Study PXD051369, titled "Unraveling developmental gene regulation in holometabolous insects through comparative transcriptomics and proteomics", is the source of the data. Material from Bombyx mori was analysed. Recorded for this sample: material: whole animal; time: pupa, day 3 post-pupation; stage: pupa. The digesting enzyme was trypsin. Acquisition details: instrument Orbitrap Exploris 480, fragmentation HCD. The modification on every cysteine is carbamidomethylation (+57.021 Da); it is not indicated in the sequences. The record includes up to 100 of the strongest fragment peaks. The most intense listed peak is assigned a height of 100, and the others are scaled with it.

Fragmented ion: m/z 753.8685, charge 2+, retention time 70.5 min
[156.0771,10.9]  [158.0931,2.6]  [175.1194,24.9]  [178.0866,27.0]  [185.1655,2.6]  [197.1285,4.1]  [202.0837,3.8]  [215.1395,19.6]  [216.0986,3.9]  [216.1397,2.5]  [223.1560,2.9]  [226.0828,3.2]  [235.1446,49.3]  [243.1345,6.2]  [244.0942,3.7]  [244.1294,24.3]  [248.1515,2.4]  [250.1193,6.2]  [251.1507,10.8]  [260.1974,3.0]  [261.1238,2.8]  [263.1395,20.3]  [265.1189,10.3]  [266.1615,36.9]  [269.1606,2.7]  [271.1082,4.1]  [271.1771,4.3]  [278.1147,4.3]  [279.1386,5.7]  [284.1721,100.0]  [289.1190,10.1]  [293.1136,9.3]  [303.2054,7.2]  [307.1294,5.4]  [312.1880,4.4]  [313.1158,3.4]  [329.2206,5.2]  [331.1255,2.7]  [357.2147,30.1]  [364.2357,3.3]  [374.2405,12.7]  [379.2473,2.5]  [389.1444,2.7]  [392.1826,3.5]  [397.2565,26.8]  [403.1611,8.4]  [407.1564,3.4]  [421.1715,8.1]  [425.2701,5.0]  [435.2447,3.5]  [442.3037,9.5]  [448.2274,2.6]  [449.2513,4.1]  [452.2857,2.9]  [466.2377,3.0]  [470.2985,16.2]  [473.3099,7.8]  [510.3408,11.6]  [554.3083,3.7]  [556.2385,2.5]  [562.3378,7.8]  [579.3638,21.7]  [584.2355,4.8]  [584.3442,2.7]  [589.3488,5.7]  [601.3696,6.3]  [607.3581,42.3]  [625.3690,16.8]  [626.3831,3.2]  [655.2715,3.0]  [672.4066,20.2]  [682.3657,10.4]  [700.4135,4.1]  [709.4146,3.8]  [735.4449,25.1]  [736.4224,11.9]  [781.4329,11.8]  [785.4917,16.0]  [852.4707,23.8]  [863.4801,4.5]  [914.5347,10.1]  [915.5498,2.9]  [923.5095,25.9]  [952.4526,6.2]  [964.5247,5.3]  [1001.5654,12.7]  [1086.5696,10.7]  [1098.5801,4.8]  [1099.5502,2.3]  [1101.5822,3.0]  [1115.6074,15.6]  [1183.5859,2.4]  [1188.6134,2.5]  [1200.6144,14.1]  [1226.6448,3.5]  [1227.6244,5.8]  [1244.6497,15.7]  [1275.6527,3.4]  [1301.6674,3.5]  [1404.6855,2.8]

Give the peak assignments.
175.1194,y1
554.3083,y4
682.3657,y5
781.4329,y6
852.4707,y7
923.5095,y8
1086.5696,y9
1200.6144,y10
1301.6674,y11
307.1294,b2
421.1715,b3
584.2355,b4
655.2715,b5
158.0931,y1-NH3
1183.5859,y10-NH3
289.1190,b2-H2O
403.1611,b3-H2O
178.0866,a1
279.1386,a2
556.2385,a4

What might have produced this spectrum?
(ac)-YTNYAAVQELHR (confidence 0.85)